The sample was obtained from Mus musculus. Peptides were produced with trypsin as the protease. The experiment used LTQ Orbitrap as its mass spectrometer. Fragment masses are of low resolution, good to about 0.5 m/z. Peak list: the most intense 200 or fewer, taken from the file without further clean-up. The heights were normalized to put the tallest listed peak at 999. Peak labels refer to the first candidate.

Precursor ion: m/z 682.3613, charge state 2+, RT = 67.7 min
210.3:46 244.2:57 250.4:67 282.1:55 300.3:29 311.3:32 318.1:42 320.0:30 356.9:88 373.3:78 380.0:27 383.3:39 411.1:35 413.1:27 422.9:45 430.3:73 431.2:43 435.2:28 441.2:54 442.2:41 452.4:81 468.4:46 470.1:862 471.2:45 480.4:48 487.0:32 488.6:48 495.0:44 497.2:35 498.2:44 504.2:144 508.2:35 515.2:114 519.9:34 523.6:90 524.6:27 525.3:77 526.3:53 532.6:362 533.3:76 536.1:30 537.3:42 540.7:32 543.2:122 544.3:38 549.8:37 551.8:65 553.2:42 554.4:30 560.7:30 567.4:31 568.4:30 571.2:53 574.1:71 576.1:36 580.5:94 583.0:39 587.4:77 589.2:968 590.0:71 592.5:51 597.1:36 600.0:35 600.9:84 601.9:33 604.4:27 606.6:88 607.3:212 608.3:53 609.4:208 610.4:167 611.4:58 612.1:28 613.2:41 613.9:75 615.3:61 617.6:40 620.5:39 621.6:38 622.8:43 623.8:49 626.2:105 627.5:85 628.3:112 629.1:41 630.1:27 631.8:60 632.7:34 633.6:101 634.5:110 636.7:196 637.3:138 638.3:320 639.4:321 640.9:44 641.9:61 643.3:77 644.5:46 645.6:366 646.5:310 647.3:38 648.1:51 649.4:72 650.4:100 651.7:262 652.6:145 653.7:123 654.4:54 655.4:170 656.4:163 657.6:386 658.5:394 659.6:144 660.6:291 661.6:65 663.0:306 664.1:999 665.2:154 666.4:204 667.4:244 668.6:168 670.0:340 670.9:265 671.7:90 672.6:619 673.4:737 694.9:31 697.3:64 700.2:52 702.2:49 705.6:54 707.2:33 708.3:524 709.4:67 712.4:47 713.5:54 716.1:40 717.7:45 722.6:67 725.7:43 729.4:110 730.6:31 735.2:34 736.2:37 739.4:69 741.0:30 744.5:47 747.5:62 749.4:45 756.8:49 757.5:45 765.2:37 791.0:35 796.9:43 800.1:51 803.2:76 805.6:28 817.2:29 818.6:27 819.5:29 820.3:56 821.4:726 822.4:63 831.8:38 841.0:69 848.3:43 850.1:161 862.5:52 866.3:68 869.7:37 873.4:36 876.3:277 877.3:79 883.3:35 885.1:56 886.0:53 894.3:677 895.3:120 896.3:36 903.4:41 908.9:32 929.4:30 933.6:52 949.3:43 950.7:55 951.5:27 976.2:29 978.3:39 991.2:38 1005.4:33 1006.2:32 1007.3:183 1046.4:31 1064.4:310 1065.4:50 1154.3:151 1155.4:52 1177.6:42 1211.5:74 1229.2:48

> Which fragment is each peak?
470.1 [y4]; 607.3 [y5 +H]; 708.3 [y6 +T]; 821.4 [y7 +L]; 1007.3 [y8 +W]; 504.2 [y8++]; 1064.4 [y9 +G]; 532.6 [y9++]; 1177.6 [y10 +L]; 356.9 [b4]; 543.2 [b5 +W]; 894.3 [b8 +LTH]; 1154.3 [b10 +PY]; 1211.5 [b11 +G]; 282.1 [b3-H2O]; 876.3 [b8-H2O]; 515.2 [a5]; 628.3 [a6]; 589.2 [y5-H2O or y10++]; 673.4 [precursor-H2O++]; 471.2 [y4 isotope]; 544.3 [b5 isotope]; 608.3 [y5 isotope]; 709.4 [y6 isotope]; 822.4 [y7 isotope]; 877.3 [b8-H2O isotope]; 895.3 [b8 isotope]; 1065.4 [y9 isotope]; 1155.4 [b10 isotope]

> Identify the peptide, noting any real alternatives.
GELGWLTHPYGK(+6)
Probability: 0.99